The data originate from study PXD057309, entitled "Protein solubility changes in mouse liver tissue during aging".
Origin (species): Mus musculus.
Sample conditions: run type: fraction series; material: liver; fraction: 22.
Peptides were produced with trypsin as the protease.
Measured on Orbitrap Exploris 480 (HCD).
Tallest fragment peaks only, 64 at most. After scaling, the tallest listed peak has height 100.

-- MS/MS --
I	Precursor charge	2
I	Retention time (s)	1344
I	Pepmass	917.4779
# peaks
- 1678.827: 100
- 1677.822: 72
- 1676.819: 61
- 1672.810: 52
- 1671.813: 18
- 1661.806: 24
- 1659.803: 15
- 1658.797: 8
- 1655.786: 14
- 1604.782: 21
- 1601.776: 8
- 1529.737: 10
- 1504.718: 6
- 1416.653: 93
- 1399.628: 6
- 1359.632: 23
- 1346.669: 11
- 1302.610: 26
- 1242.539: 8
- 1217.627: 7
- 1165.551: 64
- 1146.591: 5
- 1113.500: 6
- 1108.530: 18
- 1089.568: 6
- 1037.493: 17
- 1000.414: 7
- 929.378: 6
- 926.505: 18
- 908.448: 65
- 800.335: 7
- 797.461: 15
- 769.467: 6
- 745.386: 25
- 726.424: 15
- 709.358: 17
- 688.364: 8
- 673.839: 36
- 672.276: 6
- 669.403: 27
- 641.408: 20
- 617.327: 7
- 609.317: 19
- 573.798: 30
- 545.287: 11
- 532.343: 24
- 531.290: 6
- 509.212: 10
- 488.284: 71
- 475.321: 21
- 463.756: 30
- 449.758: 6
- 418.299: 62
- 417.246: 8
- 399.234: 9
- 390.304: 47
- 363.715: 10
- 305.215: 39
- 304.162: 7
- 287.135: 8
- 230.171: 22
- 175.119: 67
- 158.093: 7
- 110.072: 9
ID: [+304.2071]-IGGHGAEYGAEALER
Reliability: secure
Alternative assignments: none
Modified residues: a TMTpro tag on the N-terminus
Monoisotopic mass: 1832.9342 Da
Precursor mass error: +3.9 ppm
Share of listed intensity explained: 67%
Bond coverage: 14 of 14
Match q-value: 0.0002
Matched peaks:
* 110.072 = imm. H
* 158.093 = y1-NH3
* 175.119 = y1
* 287.135 = y2-NH3
* 304.162 = y2
* 305.215 = cleaved tag
* 390.304 = a1
* 399.234 = y3-H2O
* 417.246 = y3
* 418.299 = b1
* 463.756 = b7++
* 475.321 = b2
* 488.284 = y4
* 532.343 = b3
* 545.287 = b8++
* 573.798 = b9++
* 609.317 = b10++
* 617.327 = y5
* 641.408 = a4
* 669.403 = b4
* 673.839 = b11++
* 688.364 = y6
* 709.358 = b12++
* 726.424 = b5
* 745.386 = y7
* 769.467 = a6
* 797.461 = b6
* 908.448 = y8
* 926.505 = b7
* 1037.493 = y9
* 1089.568 = b8
* 1108.530 = y10
* 1146.591 = b9
* 1165.551 = y11
* 1217.627 = b10
* 1302.610 = y12
* 1346.669 = b11
* 1359.632 = y13
* 1399.628 = y14-NH3
* 1416.653 = y14